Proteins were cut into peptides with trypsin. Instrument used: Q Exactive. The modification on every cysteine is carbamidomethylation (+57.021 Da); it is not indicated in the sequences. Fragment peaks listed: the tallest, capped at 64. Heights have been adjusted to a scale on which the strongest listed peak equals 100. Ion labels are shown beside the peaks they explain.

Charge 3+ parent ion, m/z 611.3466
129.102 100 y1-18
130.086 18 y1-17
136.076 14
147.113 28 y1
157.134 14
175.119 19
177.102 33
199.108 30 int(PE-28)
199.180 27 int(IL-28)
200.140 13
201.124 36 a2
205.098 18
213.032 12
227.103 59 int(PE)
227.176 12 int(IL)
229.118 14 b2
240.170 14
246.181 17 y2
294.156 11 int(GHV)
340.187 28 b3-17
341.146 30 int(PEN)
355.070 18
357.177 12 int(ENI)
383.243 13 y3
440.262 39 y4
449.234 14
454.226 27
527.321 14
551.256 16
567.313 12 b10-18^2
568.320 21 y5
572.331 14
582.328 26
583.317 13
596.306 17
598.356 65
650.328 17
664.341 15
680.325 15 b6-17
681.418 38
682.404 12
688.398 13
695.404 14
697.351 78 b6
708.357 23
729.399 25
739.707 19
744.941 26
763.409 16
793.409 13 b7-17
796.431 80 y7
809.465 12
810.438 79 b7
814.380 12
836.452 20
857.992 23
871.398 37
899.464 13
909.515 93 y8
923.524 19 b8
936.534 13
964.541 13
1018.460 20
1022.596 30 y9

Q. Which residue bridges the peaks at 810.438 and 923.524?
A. Gap of 113.086 observed, consistent with residue mass 113.084 for leucine or isoleucine (L/I).

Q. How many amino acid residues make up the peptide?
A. A total of 16 residues.

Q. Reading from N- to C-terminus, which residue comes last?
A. Lysine, i.e. K.

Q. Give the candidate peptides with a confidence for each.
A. DLKPENILLDLQGHVK (99%)

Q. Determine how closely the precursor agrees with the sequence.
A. Calculated m/z: 611.3474; error: -1.3 ppm.

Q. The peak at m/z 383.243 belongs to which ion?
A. For m/z 383.243, the assignment is y3: the last 3 residues (HVK), charge 1+.

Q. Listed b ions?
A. b2, b6, b7 and b8.